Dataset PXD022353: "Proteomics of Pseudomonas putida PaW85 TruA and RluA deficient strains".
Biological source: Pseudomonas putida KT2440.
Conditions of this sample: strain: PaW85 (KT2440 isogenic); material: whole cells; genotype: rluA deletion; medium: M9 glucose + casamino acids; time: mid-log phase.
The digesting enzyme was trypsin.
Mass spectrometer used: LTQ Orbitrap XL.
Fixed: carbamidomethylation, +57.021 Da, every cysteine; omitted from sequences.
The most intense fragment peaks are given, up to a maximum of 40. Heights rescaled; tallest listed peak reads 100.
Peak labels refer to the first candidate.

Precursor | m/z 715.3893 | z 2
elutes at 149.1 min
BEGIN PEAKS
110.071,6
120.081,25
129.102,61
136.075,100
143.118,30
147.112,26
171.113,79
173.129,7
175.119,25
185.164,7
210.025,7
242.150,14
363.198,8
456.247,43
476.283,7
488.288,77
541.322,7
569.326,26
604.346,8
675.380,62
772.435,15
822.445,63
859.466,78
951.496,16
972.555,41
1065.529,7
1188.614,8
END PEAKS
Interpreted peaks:
129.10 → y1-H2O+
143.12 → a2+
147.11 → y1+
171.11 → b2+
242.15 → b3+
488.29 → y4+
772.44 → y7+
859.47 → y8+
972.56 → y9+
1188.61 → y11+
Candidate peptides:
  VAASEISGNLPLMK (very high)
PTMs: none
Calculated mass: 1428.7647 Da
Matched intensity: 50%
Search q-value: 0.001
Taxon: Pseudomonas putida
Neutral mass: 1428.764 Da
Residues whose order the peaks leave open: V1-A2, S4-E5, G8-L10, P11-M13